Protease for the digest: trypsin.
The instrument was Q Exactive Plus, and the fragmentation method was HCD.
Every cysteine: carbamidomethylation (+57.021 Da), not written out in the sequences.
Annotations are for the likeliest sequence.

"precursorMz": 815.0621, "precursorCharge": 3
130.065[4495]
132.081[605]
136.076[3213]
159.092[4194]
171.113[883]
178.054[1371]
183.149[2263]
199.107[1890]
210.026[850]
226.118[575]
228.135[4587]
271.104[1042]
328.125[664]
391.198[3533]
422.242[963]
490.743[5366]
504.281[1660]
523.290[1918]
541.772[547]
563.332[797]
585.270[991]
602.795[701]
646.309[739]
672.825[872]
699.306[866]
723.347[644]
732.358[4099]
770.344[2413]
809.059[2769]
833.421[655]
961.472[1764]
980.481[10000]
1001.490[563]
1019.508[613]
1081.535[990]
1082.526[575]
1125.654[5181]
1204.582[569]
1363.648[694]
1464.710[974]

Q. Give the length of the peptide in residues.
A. It has 24 residues.

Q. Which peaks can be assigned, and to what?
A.
Y immonium 136.076
W immonium 159.092
a2 171.113
b2 199.107
int(PAG) 226.118
int(AGV) 228.135
y2 271.104
y3 328.125
int(PPAGV) 422.242
y10++ 490.743
b6 523.290
y6 585.270
y7 699.306
y8 770.344
prec-H2O+++ 809.059
b8 833.421
b9 961.472
y10 980.481
y11 1081.535
b11 1204.582

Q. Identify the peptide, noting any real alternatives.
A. TPPAGVFYQGWSATPIANGSLGHD
Confidence: 99%

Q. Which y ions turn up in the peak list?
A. y2, y3, y6, y7, y8, y10 and y11.